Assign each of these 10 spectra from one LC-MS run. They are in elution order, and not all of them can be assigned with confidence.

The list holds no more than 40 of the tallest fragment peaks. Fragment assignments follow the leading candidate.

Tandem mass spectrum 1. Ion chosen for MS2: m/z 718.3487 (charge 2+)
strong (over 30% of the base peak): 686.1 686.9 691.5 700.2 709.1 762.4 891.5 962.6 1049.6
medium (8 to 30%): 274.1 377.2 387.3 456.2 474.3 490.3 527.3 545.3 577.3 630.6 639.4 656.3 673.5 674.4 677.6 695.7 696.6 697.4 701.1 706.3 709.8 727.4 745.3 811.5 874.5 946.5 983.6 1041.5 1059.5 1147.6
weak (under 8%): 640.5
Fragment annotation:
y3+	377.2
y4+	490.3
y5+	577.3
y6+	691.5
y7+	762.4
y8+	891.5
y9+	962.6
y10+	1049.6
y12++	639.4
b3+	274.1
b4+	387.3
b5+	474.3
b6+	545.3
b7+	674.4
b8+	745.3
b10+	946.5
b11+	1059.5
y8-NH3+	874.5
b5-H2O+	456.2
b6-H2O+	527.3
b7-H2O+	656.3
b8-H2O+	727.4
b11-H2O+	1041.5
precursor-H2O++	709.1
Sequence: SADLSAEANSITEK
Posterior probability: 99%

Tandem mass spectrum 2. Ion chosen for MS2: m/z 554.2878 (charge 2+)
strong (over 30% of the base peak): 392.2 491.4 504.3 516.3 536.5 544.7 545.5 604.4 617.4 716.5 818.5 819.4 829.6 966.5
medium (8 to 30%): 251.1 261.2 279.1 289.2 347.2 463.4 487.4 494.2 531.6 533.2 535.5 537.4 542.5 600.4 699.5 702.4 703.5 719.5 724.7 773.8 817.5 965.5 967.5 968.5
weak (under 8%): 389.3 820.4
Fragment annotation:
y3+	389.3
y4+	504.3
y5+	617.4
y6+	716.5
y7+	829.6
b2+	279.1
b3+	392.2
b4+	491.4
b5+	604.4
b6+	719.5
y5-NH3+	600.4
y6-NH3+	699.5
b6-NH3+	702.4
a2+	251.1
a4+	463.4
b2-H2O+ or y2+	261.2
precursor-H2O++	545.5
Sequence: N(+0.98)YIVLDQNK
Posterior probability: 95%

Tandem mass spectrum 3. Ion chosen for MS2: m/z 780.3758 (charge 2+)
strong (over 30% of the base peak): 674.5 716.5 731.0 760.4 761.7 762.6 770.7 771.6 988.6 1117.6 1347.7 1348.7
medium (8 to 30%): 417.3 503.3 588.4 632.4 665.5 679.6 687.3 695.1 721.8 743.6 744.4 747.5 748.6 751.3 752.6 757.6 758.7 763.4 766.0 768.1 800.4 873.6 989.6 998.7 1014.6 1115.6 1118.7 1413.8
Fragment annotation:
y4+	503.3
y5+	632.4
y6+	760.4
y7+	873.6
y8+	988.6
y9+	1117.6
y11+	1347.7
y11++	674.5
y12++	731.0
b6+	687.3
b7+	800.4
b12+	1413.8
y11-H2O++	665.5
y8+ 13C	989.6
y9+ 13C	1118.7
y11+ 13C	1348.7
Sequence: VLN(+0.98)DEDIQEDIQK
Posterior probability: 95%

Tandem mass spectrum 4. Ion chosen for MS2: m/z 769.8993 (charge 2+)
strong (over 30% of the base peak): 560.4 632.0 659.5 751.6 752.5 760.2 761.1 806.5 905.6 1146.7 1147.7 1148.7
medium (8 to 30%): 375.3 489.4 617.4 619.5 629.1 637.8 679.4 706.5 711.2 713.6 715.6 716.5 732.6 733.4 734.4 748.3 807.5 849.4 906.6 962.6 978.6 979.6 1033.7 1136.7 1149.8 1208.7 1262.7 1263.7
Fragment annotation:
y4+	489.4
y5+	560.4
y6+	659.5
y7+	806.5
y8+	905.6
y9+	1033.7
y10+	1147.7
y11+	1262.7
y11++	632.0
y12++	713.6
b6+	733.4
b8+	979.6
b3-NH3+	375.3
b5-NH3+	617.4
b6-NH3+	716.5
b8-NH3+	962.6
y7+ 13C	807.5
y8+ 13C	906.6
y11+ 13C	1263.7
Sequence: LYN(+0.98)NQVFVADNIK
Posterior probability: 55%
Close rivals: LYNN(+0.98)QVFVADNIK (40%)

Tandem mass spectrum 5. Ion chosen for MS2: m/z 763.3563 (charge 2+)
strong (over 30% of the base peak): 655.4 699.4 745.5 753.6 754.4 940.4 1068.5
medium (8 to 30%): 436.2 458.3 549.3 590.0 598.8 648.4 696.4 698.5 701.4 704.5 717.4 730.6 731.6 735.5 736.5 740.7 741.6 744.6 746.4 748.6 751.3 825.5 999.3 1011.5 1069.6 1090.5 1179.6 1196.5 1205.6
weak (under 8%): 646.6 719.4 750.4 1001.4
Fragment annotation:
y4+	436.2
y5+	549.3
y6+	696.4
y7+	825.5
y8+	940.4
y9+	1011.5
y10+	1068.5
y11+	1196.5
y11++	598.8
y12++	655.4
b4+	458.3
b7+	701.4
b10+	1090.5
b11+	1205.6
y12-H2O++	646.6
y10+ 13C	1069.6
Sequence: SELQGADEFLN(+0.98)SSK
Posterior probability: 98%

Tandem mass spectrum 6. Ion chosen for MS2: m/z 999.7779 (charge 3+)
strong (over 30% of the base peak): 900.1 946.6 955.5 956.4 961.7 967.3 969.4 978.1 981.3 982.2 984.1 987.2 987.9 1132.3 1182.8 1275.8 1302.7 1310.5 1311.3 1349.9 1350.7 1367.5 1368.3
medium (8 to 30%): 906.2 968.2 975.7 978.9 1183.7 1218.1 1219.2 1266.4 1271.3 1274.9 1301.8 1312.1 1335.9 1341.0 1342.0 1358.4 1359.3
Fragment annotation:
b20++	975.7
Sequence: MMIANATGCSSIWGASAPSIPYTCNHEGK
Posterior probability: 60%

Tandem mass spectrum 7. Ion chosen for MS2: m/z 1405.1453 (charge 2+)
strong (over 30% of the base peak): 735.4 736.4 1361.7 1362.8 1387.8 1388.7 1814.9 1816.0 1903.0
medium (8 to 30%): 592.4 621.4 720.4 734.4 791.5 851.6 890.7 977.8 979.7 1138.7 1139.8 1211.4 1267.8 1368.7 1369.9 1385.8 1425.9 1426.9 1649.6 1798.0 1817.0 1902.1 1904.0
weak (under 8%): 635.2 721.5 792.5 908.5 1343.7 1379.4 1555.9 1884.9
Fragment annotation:
y5+	592.4
y7+	720.4
y8+	791.5
y11+	1138.7
y13+	1368.7
y14+	1425.9
y17+	1814.9
y18+	1902.1
b7+	908.5
y18-NH3+	1884.9
b7-H2O+	890.7
y7+ 13C	721.5
y8+ 13C	792.5
Sequence: EFIQLNYSPYEGN(+0.98)DSFLAGATENTK
Posterior probability: 50%
Close rivals: EFIQLNYSPYEGNDSFLAGATEN(+0.98)TK (15%)

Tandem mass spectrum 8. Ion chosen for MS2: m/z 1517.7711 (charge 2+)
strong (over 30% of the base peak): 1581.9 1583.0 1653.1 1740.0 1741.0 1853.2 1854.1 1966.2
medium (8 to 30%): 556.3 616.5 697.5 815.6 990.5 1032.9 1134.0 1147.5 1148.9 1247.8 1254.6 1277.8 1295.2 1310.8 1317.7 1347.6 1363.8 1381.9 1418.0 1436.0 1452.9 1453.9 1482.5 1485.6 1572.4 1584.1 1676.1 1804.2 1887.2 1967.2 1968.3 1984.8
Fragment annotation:
y5+	616.5
y9+	1032.9
y10+	1147.5
y14+	1581.9
y15+	1653.1
y16+	1740.0
y17+	1853.2
y18+	1966.2
y21++	1134.0
y24++	1254.6
y25++	1310.8
b7+	697.5
b14+	1381.9
b15+	1452.9
b19+	1887.2
b13-NH3+	1277.8
b14-H2O+	1363.8
b15-NH3+	1436.0
a6+	556.3
y14+ 13C	1583.0
y16+ 13C	1741.0
y17+ 13C	1854.1
y18+ 13C	1967.2
Sequence: EGNIIGIAEGNLLSAGDYVDEVTSNLIEK isolated at M+1
Posterior probability: 90%

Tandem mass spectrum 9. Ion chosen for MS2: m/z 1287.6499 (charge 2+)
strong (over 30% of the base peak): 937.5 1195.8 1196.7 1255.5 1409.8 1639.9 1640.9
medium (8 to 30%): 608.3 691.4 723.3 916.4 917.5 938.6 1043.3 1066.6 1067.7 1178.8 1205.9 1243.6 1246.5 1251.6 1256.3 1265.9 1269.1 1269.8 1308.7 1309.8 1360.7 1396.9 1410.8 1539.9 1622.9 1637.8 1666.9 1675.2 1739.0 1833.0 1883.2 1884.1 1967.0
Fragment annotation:
y5+	608.3
y6+	723.3
y8+	937.5
y9+	1066.6
y10+	1195.8
y11+	1308.7
y12+	1409.8
y14+	1639.9
y15+	1739.0
y17+	1883.2
y19++	1043.3
y22++	1205.9
b6+	691.4
b12+	1265.9
y14-NH3+	1622.9
y22-H2O++	1196.7
b9-H2O+	916.4
b13-H2O+	1360.7
b17-H2O+	1833.0
y8+ 13C	938.6
y11+ 13C	1309.8
y12+ 13C	1410.8
y17+ 13C	1884.1
Sequence: YVLIAMGSVTETIEETIDYLNAK isolated at M+1
Posterior probability: 20%
Close rivals: YVLIAMGSVTETIEETIDYLN(+0.98)AK (5%)

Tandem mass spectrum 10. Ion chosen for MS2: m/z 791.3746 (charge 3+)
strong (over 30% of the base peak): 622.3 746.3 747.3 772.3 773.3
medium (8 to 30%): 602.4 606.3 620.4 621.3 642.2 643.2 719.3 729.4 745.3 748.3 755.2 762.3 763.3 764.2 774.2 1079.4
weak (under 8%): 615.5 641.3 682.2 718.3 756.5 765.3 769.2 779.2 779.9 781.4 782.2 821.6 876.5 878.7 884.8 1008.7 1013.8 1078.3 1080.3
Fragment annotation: none
Sequence: unknown

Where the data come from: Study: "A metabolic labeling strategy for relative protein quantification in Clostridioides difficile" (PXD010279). The sample originates from Clostridioides difficile 630. The peptides come from proteins digested with trypsin. Setup: LTQ Orbitrap Velos, CID. MS2 resolution: low (0.5 m/z tolerance).